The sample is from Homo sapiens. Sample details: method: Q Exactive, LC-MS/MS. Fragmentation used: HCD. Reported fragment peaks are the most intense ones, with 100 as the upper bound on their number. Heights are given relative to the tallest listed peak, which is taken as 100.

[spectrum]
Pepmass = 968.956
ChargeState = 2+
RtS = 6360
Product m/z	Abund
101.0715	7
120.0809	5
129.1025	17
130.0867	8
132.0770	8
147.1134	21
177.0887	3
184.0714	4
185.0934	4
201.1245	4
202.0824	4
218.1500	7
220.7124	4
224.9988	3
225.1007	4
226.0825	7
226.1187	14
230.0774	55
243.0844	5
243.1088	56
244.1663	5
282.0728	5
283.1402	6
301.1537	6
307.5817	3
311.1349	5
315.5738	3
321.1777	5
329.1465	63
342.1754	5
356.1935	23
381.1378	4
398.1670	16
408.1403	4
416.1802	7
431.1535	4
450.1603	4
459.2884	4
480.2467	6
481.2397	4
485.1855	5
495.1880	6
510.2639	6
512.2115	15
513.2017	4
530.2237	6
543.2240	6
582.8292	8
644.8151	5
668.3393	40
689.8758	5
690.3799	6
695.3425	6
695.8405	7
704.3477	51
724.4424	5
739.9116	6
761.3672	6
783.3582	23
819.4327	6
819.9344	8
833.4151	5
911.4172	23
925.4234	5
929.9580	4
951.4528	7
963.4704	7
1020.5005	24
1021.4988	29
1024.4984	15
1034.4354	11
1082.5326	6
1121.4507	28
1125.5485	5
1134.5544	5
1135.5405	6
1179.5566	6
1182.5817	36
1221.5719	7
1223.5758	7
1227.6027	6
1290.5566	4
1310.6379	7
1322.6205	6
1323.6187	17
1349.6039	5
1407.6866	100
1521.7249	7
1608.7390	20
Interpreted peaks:
510.2639: y4
668.3393: y6 +GT
783.3582: y7 +D
911.4172: y8 +Q
1024.4984: y9 +L
1125.5485: y10 +T
1182.5817: y11 +G
1310.6379: y12 +Q
1407.6866: y13 +P
704.3477: y13^2
1521.7249: y14 +N
761.3672: y14^2
1608.7390: y15 +S
230.0774: b2 +ND
329.1465: b3 +V
416.1802: b4 +S
530.2237: b5 +N
695.3425: y13-18^2
695.8405: y13-17^2
311.1349: b3-18
398.1670: b4-18
512.2115: b5-18
513.2017: b5-17
202.0824: a2
301.1537: a3
226.1187: internal PQ
283.1402: internal PQG
101.0715: Imm-Q
120.0809: Imm-F
Peptide matches: {"NDVSNPQGTLQDGTSRFT": "confident, 99%"}
Chemical formula: C79H125N25O32 | Theoretical neutral mass: 1935.8922 Da | Intensity explained: 53% | Bond coverage: 12 of 17 | Precursor neutral mass: 1935.897 Da | Residues whose order the peaks leave open: N1-D2, G13-T14, S15-T18